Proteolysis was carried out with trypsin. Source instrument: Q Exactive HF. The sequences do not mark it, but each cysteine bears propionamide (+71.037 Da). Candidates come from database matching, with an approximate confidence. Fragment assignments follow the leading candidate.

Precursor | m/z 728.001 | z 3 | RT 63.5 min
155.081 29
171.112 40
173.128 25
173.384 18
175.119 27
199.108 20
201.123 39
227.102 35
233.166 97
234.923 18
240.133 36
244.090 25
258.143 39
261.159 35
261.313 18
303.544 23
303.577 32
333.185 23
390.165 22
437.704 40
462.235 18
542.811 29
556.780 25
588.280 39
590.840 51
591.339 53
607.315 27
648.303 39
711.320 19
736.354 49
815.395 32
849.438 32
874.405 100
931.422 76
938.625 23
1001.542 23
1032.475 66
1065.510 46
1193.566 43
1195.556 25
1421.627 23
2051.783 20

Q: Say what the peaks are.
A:
ion	m/z
y1 +R	175.119
y3 +SA	333.185
y4 +E	462.235
y5 +W	648.303
y7 +PE	874.405
y7(2+)	437.704
y8 +G	931.422
y9 +T	1032.475
y10 +Y	1195.556
y12 +PE	1421.627
y12(2+)	711.320
b2 +GI	171.112
b3 +S	258.143
b3-H2O	240.133
internal-PEY	390.165

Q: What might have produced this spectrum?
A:
#1 GISISSTDPEYTGPEWESAR (confidence 0.99)
Looks chimeric with: FLQDTIEEM(ox)ALK (2+, m/z 727.36): b2 261.159, y5 607.315, y6 736.354, y7 849.438, y9 1065.510, y10 1193.566